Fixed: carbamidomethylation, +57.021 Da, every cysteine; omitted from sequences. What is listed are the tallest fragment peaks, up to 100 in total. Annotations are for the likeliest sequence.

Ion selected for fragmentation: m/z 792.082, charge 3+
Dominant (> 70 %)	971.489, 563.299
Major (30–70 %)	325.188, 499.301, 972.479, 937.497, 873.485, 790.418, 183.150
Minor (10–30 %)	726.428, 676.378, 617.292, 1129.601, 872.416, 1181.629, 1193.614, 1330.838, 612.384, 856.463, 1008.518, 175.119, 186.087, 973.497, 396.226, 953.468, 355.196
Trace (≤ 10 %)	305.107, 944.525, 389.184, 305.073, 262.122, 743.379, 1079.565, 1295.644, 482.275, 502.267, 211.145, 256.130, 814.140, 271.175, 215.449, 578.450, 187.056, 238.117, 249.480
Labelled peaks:
* 175.119 = y1 +R
* 563.299 = y5
* 676.378 = y6 +I
* 790.418 = y7 +N
* 937.497 = y8 +F
* 1008.518 = y9 +A
* 1079.565 = y10 +A
* 1193.614 = y11 +N
* 355.196 = b4
* 743.379 = b7 +PYQ
* 856.463 = b8 +L
* 971.489 = b9 +D
* 1181.629 = b11 +PI
* 1295.644 = b12 +N
* 271.175 = y2-17
* 499.301 = y5-64
* 612.384 = y6-64
* 726.428 = y7-64
* 953.468 = b9-18
* 183.150 = internal PI-28
* 186.087 = internal NA
* 211.145 = internal PI
* 238.117 = internal PGT-18
* 256.130 = internal PGT
* 325.188 = internal PIN
* 389.184 = internal PYQ
* 396.226 = internal PINA
* 502.267 = internal PYQL
* 617.292 = internal PYQLD
Putative peptide: VPGTPYQLDPINAAFNIGAM(+15.99)IR
Estimated probability: 0.99
Mods: oxidation on M20; Formula: C107H168N28O31S; Matched intensity: 75%

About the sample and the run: Organism: Sordaria macrospora. Conditions of this sample: genotype: wild type; medium: SWG medium. Protease for the digest: trypsin. These are HCD spectra acquired on Q Exactive HF.